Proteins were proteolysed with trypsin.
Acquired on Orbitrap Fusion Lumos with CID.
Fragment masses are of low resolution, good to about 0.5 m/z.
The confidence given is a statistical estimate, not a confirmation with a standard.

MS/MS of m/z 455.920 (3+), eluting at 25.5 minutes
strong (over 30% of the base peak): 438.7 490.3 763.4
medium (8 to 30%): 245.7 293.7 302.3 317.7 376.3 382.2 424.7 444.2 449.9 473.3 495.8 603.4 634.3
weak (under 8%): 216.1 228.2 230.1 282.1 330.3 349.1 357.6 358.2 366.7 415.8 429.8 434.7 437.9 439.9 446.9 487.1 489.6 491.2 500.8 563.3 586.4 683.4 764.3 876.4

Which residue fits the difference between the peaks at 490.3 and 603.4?
They sit 113.1 apart, and that matches leucine or isoleucine (L/I) (residue mass 113.1).

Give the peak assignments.
m/z 376.3: y1 +K(+229.16)
m/z 490.3: y2 +N
m/z 245.7: y2++
m/z 603.4: y3 +I
m/z 302.3: y3++
m/z 366.7: y4++ +E
m/z 563.3: b3 +(+229.16)-M(+15.99)EG
m/z 634.3: b4 +A
m/z 317.7: b4++
m/z 763.4: b5 +E
m/z 382.2: b5++
m/z 876.4: b6 +I
m/z 438.7: b6++
m/z 473.3: y2-NH3
m/z 586.4: y3-NH3
m/z 429.8: b6-H2O++
m/z 349.1: a1
m/z 449.9: p-H2O+++
m/z 491.2: y2 isotope
m/z 764.3: b5 isotope

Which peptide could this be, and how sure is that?
(+229.16)-M(+15.99)EGAEINK(+229.16) (prob. 0.99)

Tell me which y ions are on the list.
y1, y2, y3 and y4.